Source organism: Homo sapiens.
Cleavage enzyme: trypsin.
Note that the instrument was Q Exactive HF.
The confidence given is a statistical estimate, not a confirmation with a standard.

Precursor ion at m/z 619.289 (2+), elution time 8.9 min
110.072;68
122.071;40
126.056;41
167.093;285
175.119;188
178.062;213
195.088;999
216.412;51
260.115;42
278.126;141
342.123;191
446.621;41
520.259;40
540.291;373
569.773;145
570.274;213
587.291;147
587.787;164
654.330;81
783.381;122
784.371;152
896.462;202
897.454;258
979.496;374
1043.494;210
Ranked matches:
1) GHM(ox)LENHVER, 99%
Mods: oxidation on M3; Molecular formula: C50H80N18O17S; Calculated monoisotopic mass: 1236.5670 Da; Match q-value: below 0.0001; Measured neutral mass: 1236.563 Da; Order taken from the database: G1-H2, H7-E9
Annotation: 195.088 b2, 979.496 y8-64, 540.291 y4, 167.093 a2, 1043.494 y8, 896.462 y7, 342.123 b3, 175.119 y1, 587.291 precursor-64(2+), 278.126 b3-64, 783.381 y6, 654.330 y5, 110.072 Imm-H